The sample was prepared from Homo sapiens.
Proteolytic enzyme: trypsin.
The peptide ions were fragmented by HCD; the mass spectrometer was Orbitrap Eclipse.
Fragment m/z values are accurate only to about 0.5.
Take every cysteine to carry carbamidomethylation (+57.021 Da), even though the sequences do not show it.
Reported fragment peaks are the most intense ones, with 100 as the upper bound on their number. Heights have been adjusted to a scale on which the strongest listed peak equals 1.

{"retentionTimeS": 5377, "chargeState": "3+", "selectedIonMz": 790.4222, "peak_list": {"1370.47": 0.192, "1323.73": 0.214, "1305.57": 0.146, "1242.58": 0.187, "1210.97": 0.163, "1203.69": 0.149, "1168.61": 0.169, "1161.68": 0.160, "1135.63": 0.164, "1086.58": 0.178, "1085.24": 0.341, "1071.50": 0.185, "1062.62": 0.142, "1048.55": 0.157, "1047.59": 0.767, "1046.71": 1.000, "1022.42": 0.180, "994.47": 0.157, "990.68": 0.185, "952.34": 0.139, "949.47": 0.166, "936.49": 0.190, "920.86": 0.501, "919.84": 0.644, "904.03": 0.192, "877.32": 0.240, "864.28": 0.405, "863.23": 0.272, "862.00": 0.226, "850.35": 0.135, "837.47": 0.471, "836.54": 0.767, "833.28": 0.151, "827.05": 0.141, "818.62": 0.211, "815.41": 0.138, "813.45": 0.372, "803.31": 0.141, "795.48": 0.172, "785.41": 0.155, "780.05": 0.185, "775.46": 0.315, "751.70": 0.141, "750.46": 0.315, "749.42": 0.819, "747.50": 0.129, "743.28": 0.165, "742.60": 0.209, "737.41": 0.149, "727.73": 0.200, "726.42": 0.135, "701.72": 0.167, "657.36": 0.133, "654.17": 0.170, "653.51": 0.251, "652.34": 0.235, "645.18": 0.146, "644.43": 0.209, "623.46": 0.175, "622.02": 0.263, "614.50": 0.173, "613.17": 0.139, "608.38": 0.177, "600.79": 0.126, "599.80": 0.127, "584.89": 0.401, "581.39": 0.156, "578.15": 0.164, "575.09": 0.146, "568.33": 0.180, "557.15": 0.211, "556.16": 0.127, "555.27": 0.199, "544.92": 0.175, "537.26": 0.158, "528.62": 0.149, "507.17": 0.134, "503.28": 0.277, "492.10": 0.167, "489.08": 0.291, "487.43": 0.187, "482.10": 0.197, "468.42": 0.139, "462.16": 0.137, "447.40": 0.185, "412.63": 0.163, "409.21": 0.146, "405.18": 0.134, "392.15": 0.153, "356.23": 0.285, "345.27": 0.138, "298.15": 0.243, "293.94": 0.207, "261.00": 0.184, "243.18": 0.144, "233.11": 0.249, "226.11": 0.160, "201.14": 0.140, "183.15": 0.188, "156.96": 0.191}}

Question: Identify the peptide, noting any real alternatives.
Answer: LSPFHGSSPPQSTPLSPPPLTPK (confident)

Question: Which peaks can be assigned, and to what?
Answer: 345.27 y3, 555.27 y5, 652.34 y6, 749.42 y7, 836.54 y8, 1046.71 y10, 1085.24 y21(2+), 201.14 b2, 298.15 b3, 726.42 b7, 813.45 b8, 1135.63 b11, 568.33 b11(2+), 1323.73 b13, 183.15 b2-H2O, 785.41 a8, 750.46 y7 iso1, 837.47 y8 iso1, 1047.59 y10 iso1

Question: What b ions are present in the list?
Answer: b2, b3, b7, b8, b11 and b13.

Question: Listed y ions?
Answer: y3, y5, y6, y7, y8, y10 and y21.

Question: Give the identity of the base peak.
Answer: Identity of m/z 1046.71: y10 - the last 10 residues (PLSPPPLTPK), charge 1+.